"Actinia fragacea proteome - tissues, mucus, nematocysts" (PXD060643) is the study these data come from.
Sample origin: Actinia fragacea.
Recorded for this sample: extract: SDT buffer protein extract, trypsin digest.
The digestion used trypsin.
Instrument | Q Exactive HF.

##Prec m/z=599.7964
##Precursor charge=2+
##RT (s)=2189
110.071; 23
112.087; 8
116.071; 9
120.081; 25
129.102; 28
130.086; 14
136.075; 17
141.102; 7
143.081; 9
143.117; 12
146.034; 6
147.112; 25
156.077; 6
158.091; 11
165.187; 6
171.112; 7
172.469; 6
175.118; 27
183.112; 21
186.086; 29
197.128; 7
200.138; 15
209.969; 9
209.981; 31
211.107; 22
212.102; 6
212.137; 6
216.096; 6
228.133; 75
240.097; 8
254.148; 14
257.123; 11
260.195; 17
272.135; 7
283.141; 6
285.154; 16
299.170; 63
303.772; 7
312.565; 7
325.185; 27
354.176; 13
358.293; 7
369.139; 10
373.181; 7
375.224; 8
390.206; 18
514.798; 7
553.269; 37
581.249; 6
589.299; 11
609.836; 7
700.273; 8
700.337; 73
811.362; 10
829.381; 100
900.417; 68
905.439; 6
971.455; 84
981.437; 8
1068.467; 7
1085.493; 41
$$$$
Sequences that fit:
  INAAEFYTNR: secure, 99%
PTMs: none
Elemental formula: C53H79N15O17
Theoretical neutral mass: 1197.5778 Da
Error: +0.3 ppm
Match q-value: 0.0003
Source protein: Adenylyl cyclase-associated protein 1-like isoform X1 (LOC116295482, A0A6P8HUW0)
Position in protein: 120-129
Precursor neutral mass: 1197.578 Da
Stretches of unproven order: T8-N9
Explained peaks: y6 829.381, y8 971.455, b2 228.133, y5 700.337, y7 900.417, b3 299.170, y9 1085.493, y4 553.269, internal-NA 186.086, y1 175.118, immonium F 120.081, b2-17 211.107, y3 390.206, immonium Y 136.075, a2 200.138, internal-NAA 257.123, y1-17 158.091, y6-18 811.362, internal-AA 143.081, immonium R-17 112.087, y2-17 272.135, y9-17 1068.467, y3-17 373.181, internal-TN 216.096